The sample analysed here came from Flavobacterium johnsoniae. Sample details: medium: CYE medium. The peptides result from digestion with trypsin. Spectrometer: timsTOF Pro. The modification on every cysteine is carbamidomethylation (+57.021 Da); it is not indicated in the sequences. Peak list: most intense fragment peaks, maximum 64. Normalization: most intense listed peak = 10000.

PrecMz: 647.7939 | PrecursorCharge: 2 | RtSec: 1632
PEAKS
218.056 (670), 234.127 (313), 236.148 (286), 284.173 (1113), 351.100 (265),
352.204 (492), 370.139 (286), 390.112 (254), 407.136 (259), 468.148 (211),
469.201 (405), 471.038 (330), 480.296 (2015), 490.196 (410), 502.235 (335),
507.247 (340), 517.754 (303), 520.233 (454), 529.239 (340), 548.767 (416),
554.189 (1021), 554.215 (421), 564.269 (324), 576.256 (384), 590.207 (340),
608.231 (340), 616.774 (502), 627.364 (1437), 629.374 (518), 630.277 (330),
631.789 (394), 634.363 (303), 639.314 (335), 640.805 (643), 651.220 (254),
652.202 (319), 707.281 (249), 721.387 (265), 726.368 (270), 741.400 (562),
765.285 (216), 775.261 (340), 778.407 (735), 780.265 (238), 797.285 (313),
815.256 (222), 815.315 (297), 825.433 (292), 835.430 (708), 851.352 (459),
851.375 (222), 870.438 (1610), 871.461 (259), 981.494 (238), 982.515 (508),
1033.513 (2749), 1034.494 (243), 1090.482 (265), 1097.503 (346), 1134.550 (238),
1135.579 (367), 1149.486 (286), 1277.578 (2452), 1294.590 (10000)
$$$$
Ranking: {"CTYENFPVHK": "99%"}
Formula: C58H83N15O17S
Monoisotopic mass: 1293.5812 Da
Stretches of unproven order: P7-V8, H9-K10
Annotation:
284.173 y2+
480.296 y4+
627.364 y5+
741.400 y6+
870.438 y7+
1033.513 y8+
1134.550 y9+
554.189 b4+
815.315 b6+
407.136 b3-H2O+
651.220 b5-NH3+
797.285 b6-H2O+
1294.590 precursor+